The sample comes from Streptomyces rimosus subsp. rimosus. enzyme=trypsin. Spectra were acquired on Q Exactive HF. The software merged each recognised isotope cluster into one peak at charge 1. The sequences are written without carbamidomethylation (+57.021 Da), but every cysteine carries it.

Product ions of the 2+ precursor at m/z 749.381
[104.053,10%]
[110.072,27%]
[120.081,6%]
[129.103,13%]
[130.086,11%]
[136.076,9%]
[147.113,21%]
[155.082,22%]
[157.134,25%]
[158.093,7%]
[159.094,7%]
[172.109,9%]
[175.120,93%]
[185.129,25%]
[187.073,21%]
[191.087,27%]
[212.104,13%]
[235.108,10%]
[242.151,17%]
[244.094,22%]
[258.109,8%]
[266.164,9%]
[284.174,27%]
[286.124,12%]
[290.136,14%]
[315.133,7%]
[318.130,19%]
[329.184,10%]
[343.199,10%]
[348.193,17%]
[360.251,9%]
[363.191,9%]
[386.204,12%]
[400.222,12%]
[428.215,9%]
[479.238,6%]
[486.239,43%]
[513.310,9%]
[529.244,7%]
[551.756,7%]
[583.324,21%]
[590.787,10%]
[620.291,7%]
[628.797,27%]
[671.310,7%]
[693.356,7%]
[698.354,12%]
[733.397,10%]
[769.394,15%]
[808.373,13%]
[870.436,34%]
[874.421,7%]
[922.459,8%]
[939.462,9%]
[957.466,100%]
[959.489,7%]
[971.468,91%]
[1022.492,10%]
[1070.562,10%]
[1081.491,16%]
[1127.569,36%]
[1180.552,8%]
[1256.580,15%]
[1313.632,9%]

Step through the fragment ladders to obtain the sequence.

The precursor at m/z 749.381 with charge 2+ has a neutral mass of 1496.747 Da.

Beginning at water plus a proton (19.018), read the y ions from the C-terminus:
y1 147.113: +128.095 = K
y2 284.174: +137.061 = H
y ion 583.324: +299.150 = a gap, perhaps L/I + W
y ion 698.354: +115.030 = D
y ion 769.394: +71.040 = A
y ion 870.436: +101.042 = T
y ion 957.466: +87.030 = S
y ion 1070.562: +113.096 = L/I
y ion 1127.569: +57.007 = G
y ion 1313.632: +186.063 = a gap, perhaps W, or A + D, or E + G
Step from the final y ion to the whole peptide (MH+): 184.12 = a gap, perhaps A + L/I

b ions read from the N-terminal end; the starting point is a proton (1.007):
b2 185.129: +184.122 = a gap, perhaps A + L/I
b3 242.151: +57.022 = G
b ion 428.215: +186.064 = a gap, perhaps W, or A + D, or E + G

Across the two ladders, b 242.151 to the complement of y 1127.569: 129.04 = E

Combined: [gap 184.122]GEGLSTAD[gap 299.150]HK. These steps give only the mass of each gap. Any L could be I.

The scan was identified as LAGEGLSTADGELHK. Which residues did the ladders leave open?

184.122 Da is LA, whose residues add up to 184.121.
299.150 Da is GEL, whose residues add up to 299.148.
Whole peptide: calculated 1496.747 Da, measured 1496.747.

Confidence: very high, 99%
Peak labels: 110.07 -> imm. H, 129.10 -> y1-H2O, 130.09 -> y1-NH3, 147.11 -> y1, 157.13 -> a2, 185.13 -> b2, 242.15 -> b3, 244.09 -> int. GEG, 258.11 -> int. AGE, 266.16 -> y2-H2O, 284.17 -> y2, 315.13 -> int. AGEG, 400.22 -> a5, 428.22 -> b5, 479.24 -> y9²⁺, 583.32 -> y5, 620.29 -> y12-NH3²⁺, 698.35 -> y6, 769.39 -> y7, 870.44 -> y8, 939.46 -> y9-H2O, 957.47 -> y9, 1070.56 -> y10, 1127.57 -> y11, 1313.63 -> y13